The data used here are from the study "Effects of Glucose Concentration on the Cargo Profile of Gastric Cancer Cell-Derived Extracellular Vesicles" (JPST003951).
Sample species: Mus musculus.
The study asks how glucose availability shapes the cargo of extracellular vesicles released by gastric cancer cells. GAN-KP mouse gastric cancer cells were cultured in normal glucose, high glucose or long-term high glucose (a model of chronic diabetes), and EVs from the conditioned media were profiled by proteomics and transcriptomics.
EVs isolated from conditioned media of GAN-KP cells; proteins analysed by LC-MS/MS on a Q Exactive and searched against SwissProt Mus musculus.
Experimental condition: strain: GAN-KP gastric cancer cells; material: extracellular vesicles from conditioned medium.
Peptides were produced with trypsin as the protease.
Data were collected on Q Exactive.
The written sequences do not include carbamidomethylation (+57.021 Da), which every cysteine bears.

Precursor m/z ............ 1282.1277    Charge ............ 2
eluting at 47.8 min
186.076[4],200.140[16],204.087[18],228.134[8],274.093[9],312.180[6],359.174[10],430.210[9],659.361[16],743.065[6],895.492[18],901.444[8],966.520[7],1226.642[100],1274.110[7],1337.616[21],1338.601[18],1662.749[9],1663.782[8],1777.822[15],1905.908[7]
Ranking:
1) NLMALDKDSFSDPYAHVSFLHR: 99%
Modified residues: none | Mass error: +3.2 ppm | Source protein: Myoferlin (Myof, Q69ZN7) | Protein positions: 1137-1158 | Measured neutral mass: 2562.241 Da | Residues whose order the peaks leave open: N1-L2, L5-D6, S9-D12, P13-Y14, H16-V17, S18-L20, H21-R22
Peak labels: 312.180 = y2; 659.361 = y5; 895.492 = y7; 966.520 = y8; 1226.642 = y10; 1777.822 = y15; 1905.908 = y16; 228.134 = b2; 359.174 = b3; 430.210 = b4; 901.444 = b8; 1337.616 = b12; 200.140 = a2